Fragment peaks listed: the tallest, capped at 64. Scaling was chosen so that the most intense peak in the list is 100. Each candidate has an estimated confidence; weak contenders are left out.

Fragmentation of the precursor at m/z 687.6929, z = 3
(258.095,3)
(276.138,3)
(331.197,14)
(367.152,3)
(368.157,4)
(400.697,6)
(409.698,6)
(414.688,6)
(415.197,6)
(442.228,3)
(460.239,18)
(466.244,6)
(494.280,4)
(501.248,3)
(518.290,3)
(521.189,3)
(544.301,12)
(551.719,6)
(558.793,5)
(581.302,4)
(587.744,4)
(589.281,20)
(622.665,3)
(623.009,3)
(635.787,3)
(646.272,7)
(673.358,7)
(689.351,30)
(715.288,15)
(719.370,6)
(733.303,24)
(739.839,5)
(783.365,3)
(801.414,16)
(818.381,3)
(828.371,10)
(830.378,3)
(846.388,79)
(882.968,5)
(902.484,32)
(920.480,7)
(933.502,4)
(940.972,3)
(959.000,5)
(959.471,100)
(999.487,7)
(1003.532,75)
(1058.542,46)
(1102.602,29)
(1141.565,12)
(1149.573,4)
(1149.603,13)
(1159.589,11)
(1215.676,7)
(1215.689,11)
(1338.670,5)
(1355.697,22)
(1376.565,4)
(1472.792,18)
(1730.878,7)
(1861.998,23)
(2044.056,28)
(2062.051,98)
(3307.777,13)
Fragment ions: y(3)+ +PSK = 331.197, y(4)+ +E = 460.239, y(5)+ +E = 589.281, y(7)+ +K(hib)V = 902.484, y(8)+ +T = 1003.532, y(9)+ +V = 1102.602, y(10)+ +L = 1215.689, b(6)+ = 646.272, b(7)+ +S = 733.303, b(7)++ = 367.152, b(8)+ +I = 846.388, b(9)+ +L = 959.471, b(10)+ +V = 1058.542, b(11)+ +T = 1159.589, b(13)+ +K(hib)V = 1472.792, b(14)++ +E = 801.414, b(15)+ +E = 1730.878, y(4)-H2O+ = 442.228, b(7)-H2O+ = 715.288, b(8)-H2O+ = 828.371, b(8)-H2O++ = 414.688, b(12)-H2O+ = 1355.697, TK(hib)VE internal = 544.301
Best match: HHGQEGSILVTK(hib)VEEPSK (very likely, 90%)
Modifications: hydroxyisobutyrylation on K12; Elemental formula: C89H145N25O31; Error: +1.5 ppm; Explained intensity: 61%; Bonds covered: 9 of 17; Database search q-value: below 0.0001; Protein's organism: Mus musculus; Order taken from the database: H1-G6, K12-V13, P16-K18

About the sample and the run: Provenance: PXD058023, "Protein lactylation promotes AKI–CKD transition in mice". Sample source (organism): Mus musculus. Recorded for this sample: material: kidney. Protease: trypsin. Acquisition instrument: timsTOF Pro. Charge deconvolution was applied to those fragments whose charge was readable.